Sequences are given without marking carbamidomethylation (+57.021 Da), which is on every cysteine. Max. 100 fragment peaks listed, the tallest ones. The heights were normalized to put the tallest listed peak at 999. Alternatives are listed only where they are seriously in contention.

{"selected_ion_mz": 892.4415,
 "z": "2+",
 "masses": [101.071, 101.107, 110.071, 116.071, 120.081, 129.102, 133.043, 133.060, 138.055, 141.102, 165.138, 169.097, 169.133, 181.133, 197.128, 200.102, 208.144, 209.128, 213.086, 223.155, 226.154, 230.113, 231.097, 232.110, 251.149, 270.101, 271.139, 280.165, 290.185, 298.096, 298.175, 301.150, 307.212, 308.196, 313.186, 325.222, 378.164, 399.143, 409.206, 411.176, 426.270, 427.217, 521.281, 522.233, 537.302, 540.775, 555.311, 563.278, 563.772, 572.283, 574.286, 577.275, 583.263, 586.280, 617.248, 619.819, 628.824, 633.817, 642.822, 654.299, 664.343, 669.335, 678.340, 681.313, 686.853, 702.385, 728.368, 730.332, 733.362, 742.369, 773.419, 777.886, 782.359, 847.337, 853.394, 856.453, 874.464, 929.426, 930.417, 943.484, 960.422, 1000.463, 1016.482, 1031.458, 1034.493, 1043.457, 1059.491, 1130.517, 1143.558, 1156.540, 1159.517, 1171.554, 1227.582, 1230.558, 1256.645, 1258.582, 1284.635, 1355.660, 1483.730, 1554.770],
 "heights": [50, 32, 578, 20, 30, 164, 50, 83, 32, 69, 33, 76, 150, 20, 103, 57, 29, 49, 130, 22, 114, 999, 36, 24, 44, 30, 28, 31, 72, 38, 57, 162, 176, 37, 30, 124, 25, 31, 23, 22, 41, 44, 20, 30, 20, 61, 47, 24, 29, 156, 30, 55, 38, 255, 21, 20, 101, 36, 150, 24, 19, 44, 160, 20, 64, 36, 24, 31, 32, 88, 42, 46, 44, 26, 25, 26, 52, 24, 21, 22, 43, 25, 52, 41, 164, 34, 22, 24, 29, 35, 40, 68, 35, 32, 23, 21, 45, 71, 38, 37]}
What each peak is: 133.06 [y1 +N], 230.11 [y2 +P], 301.15 [y3 +A], 730.33 [y13²⁺], 226.15 [b2 +KP], 325.22 [b3 +V], 426.27 [b4 +T], 555.31 [b5 +E], 702.39 [b6 +F], 773.42 [b7 +A], 874.46 [b8 +T], 1034.49 [b9 +C], 1171.55 [b10 +H], 586.28 [b10²⁺], 1284.64 [b11 +L], 642.82 [b11²⁺], 678.34 [b12²⁺ +A], 1483.73 [b13 +Q], 742.37 [b13²⁺], 1554.77 [b14 +A], 777.89 [b14²⁺], 213.09 [y2-NH3], 733.36 [y7-NH3], 208.14 [b2-H2O], 209.13 [b2-NH3], 307.21 [b3-H2O], 308.20 [b3-NH3], 537.30 [b5-H2O], 856.45 [b8-H2O], 1016.48 [b9-H2O], 577.28 [b10-H2O²⁺], 633.82 [b11-H2O²⁺], 669.34 [b12-H2O²⁺], 101.11 [a1], 1143.56 [a10], 1256.65 [a11], 141.10 [int AP-CO], 169.10 [int AP], 169.13 [int PV-CO], 197.13 [int PV], 200.10 [int AQ], 223.16 [int HL-CO], 231.10 [int TE], 251.15 [int HL], 270.10 [int CH-CO], 271.14 [int AQA], 280.17 [int PVT-H2O], 298.10 [int CH], 298.18 [int PVT], 313.19 [int LAQ], 378.16 [int TEF], 399.14 [int TCH], 427.22 [int PVTE], 574.29 [int PVTEF], 101.07 [Q immonium], 110.07 [H immonium], 120.08 [F immonium], 133.04 [C(cam) immonium]
Call: KPVTEFATCHLAQAPN (0.99)
Mods: only the fixed ones
Explained intensity: 76%
Observed mass: 1782.868 Da
Order taken from the database: K1-P2

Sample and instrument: The specimen is from Rattus norvegicus. The study defines the protein composition of scent marks deposited by female rats and compares it with voided urine and clitoral gland extracts to identify the tissue origin of scent proteins. Samples come from Brown Norway and Wistar Han laboratory females and from wild-caught females, and were analysed by label-free quantitative proteomics. Sample conditions: method: nanoLC-MS/MS, data-dependent acquisition, label-free. Cleavage enzyme: trypsin.